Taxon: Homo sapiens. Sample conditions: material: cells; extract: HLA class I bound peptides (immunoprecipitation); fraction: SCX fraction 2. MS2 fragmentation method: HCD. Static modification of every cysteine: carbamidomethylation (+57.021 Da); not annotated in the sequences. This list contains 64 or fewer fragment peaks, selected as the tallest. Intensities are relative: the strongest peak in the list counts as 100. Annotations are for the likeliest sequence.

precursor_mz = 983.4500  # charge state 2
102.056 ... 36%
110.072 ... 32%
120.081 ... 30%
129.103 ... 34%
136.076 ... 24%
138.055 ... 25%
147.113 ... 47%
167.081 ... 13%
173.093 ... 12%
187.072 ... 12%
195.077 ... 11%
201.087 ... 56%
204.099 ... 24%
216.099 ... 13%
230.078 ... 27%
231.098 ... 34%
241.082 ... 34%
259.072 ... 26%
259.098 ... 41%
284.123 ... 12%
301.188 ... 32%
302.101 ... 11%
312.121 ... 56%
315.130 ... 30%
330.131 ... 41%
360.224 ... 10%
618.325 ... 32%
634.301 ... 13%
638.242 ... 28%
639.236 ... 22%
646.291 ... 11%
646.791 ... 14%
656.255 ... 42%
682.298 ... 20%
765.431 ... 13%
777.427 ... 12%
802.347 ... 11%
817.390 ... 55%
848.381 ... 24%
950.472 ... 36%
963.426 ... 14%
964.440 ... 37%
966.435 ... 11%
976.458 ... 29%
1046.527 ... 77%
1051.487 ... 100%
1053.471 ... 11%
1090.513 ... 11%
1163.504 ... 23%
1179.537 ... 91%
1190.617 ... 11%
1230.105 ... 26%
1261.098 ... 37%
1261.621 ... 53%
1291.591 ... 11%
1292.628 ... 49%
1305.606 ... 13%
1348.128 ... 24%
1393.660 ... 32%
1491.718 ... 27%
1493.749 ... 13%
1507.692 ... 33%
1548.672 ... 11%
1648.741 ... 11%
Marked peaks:
  204.099 y2 +NA
  817.390 y7
  964.440 y8 +F
  1051.487 y9 +S
  1179.537 y10 +Q
  1292.628 y11 +L
  1393.660 y12 +T
  1507.692 y13 +N
  330.131 b3 +EEA
  1305.606 b11
  1548.672 b13 +QD
  187.072 y2-NH3
  302.101 y3-NH3
  241.082 b2-H2O
  312.121 b3-H2O
  656.255 b6-H2O
  102.056 a1
  231.098 a2
  173.093 int EA-CO
  201.087 int EA
  216.099 int NT
  230.078 int DN
  315.130 int AEN
  120.081 immonium F
Sequence: EEAENTLQSFRQDVDNA
Certainty: 99%
PTMs: none | Elemental formula: C80H124N24O34 | Calculated mass: 1964.8712 Da | Precursor error: +7.3 ppm | From protein: Vimentin (VIM, P08670) | Location: 197-213 | Organism: Homo sapiens | Residues the ladder does not order: E1-A3, Q12-D13, V14-D15, N16-A17